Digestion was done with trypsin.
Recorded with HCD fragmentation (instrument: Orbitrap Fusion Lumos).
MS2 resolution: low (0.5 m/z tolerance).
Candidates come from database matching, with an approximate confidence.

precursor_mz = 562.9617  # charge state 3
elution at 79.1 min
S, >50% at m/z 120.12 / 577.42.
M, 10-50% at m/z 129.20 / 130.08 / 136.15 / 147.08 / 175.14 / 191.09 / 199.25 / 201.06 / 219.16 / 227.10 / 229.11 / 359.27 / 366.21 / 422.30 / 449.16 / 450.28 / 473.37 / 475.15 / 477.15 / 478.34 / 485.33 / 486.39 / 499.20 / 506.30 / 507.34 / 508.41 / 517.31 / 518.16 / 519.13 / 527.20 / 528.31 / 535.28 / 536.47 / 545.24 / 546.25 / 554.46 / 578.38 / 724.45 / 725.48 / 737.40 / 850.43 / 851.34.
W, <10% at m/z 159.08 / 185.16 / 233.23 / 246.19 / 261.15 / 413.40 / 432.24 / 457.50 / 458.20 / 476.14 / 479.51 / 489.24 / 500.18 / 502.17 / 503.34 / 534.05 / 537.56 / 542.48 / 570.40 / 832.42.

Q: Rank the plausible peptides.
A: {"LIEEYSDIFAFIAR": "99%"}

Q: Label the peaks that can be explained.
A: 175.14 is y1, 246.19 is y2, 359.27 is y3, 506.30 is y4, 577.42 is y5, 724.45 is y6, 485.33 is b4, 850.43 is b7, 832.42 is b7-H2O, 199.25 is a2, 120.12 is imm(F), 136.15 is imm(Y), 507.34 is y4 iso1, 578.38 is y5 iso1, 725.48 is y6 iso1